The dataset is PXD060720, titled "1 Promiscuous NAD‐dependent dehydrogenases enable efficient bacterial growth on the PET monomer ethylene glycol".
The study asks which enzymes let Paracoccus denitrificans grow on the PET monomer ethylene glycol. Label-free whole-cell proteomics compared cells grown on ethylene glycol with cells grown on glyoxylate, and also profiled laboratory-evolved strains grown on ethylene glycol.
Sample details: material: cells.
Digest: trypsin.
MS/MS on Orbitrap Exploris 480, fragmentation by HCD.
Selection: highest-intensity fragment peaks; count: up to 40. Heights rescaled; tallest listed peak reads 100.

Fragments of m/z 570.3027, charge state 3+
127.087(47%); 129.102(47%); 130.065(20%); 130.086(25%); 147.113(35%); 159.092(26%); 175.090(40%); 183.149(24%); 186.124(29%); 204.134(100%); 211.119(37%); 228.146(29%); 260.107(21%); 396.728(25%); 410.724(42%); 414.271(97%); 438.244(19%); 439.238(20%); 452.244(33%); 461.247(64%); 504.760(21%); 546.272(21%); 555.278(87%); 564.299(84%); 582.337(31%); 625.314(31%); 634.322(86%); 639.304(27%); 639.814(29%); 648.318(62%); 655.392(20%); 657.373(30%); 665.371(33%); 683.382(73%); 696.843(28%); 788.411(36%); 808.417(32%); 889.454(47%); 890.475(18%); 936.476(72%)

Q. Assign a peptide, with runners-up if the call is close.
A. ARPGTVTHTMGWPLGK - firm

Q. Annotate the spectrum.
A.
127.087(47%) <?>; 129.102(47%) <y1-H2O>; 130.065(20%) <?>; 130.086(25%) <y1-NH3>; 147.113(35%) <y1>; 159.092(26%) <W immonium>; 175.090(40%) <?>; 183.149(24%) <?>; 186.124(29%) <y2-H2O>; 204.134(100%) <y2>; 211.119(37%) <b2-NH3>; 228.146(29%) <b2>; 260.107(21%) <?>; 396.728(25%) <?>; 410.724(42%) <b8++>; 414.271(97%) <y4>; 438.244(19%) <?>; 439.238(20%) <?>; 452.244(33%) <b9-H2O++>; 461.247(64%) <b9++>; 504.760(21%) <y9-H2O++>; 546.272(21%) <b11-H2O++>; 555.278(87%) <b11++>; 564.299(84%) <precursor-H2O+++>; 582.337(31%) <b6>; 625.314(31%) <?>; 634.322(86%) <?>; 639.304(27%) <?>; 639.814(29%) <?>; 648.318(62%) <b12++>; 655.392(20%) <a7>; 657.373(30%) <y6>; 665.371(33%) <b7-H2O>; 683.382(73%) <b7>; 696.843(28%) <b13++>; 788.411(36%) <y7>; 808.417(32%) <?>; 889.454(47%) <y8>; 890.475(18%) <?>; 936.476(72%) <?>

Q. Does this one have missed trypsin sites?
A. No missed cleavages.

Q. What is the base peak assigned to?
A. mz=204.134; ion=y2; description=the last 2 residues (GK), charge 1+